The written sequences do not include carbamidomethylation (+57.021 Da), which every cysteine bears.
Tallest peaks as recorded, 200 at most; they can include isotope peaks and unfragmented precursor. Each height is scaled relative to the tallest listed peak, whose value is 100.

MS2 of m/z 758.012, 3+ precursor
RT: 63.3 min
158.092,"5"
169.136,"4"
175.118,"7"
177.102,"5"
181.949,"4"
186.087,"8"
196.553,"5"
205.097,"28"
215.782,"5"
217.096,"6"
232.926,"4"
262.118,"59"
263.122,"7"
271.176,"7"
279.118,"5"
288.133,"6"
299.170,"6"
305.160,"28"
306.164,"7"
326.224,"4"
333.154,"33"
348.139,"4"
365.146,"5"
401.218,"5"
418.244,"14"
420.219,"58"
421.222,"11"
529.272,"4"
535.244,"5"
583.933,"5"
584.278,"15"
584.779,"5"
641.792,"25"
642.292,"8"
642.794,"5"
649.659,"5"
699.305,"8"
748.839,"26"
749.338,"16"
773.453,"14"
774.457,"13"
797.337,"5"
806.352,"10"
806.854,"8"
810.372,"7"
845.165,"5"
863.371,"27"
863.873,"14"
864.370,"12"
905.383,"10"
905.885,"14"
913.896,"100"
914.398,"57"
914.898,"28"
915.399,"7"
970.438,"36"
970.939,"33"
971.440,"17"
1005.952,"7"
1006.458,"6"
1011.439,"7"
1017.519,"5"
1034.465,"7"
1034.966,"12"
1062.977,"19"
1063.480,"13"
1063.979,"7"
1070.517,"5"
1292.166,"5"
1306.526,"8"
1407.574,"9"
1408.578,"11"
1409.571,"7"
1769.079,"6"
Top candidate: FGGAITNDVDDRSNGAFDGSTR
Assignment confidence: 99%
Mods: none
Calculated monoisotopic mass: 2271.0152 Da
Intensity explained: 82%
From protein: Soluble scavenger receptor cysteine-rich domain-containing protein SSC5D (LOC115573554, A0A671VY82)
Protein positions: 1202-1223
Fragment ions: 913.896 -> y17^2+, 262.118 -> b3, 420.219 -> y4, 914.398 -> y17^2+ isotope, 970.438 -> y18^2+, 333.154 -> b4, 970.939 -> y18^2+ isotope, 205.097 -> b2, 914.898 -> y17^2+ 2nd isotope, 305.160 -> a4, 863.371 -> y16^2+, 748.839 -> y14^2+, 641.792 -> y12^2+, 1062.977 -> y21^2+, 971.440 -> y18^2+ 2nd isotope, 749.338 -> y14^2+ isotope, 584.278 -> y11^2+, 905.885 -> y17-17^2+ isotope, 863.873 -> y16^2+ isotope, 1063.480 -> y21^2+ isotope, 864.370 -> y16^2+ 2nd isotope, 1034.966 -> y20^2+ isotope, 421.222 -> y4 isotope, 806.352 -> y15^2+, 905.383 -> y17-17^2+, 642.292 -> y12^2+ isotope, 806.854 -> y15^2+ isotope, 186.087 -> int(GGA), 699.305 -> y13^2+, 175.118 -> y1, 1011.439 -> y10, 810.372 -> y8, 306.164 -> a4 isotope, 1005.952 -> y19^2+, 915.399 -> y17^2+ 3rd isotope, 1034.465 -> y20^2+, 1063.979 -> y21^2+ 2nd isotope, 263.122 -> b3 isotope, 1006.458 -> y19^2+ isotope, 299.170 -> int(GGAI), 584.779 -> y11^2+ isotope, 158.092 -> y1-17, 642.794 -> y12^2+ 2nd isotope, 535.244 -> y5, 177.102 -> a2, 529.272 -> b6-18

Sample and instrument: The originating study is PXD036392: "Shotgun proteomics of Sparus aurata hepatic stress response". The sample material stems from Sparus aurata. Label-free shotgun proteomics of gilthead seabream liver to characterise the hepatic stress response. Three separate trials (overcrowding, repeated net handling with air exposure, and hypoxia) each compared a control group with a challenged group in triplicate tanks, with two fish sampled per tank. Recorded for this sample: material: liver; trial: net handling; time: 45 days. Cleavage enzyme: trypsin. Mass spectrometer: Q Exactive.